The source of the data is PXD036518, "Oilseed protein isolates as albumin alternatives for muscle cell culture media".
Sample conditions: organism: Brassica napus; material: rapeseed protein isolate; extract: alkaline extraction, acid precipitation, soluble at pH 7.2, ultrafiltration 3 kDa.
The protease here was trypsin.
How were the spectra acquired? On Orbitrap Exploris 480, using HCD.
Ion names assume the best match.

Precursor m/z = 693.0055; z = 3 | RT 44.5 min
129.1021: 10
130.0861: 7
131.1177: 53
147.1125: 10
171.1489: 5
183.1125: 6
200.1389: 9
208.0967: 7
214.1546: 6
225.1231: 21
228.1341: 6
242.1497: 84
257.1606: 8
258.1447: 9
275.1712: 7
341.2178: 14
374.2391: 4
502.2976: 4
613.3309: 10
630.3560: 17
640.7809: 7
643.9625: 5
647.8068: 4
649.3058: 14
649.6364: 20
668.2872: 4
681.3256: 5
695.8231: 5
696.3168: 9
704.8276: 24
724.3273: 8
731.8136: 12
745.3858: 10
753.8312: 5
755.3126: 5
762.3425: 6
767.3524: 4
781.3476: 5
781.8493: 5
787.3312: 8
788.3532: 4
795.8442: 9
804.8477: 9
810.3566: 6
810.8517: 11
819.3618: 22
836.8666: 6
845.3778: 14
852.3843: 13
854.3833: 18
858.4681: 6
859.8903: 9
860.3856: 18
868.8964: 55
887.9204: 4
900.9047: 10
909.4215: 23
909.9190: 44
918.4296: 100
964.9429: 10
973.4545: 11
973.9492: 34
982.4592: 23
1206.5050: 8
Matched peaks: none
Peptide: no confident match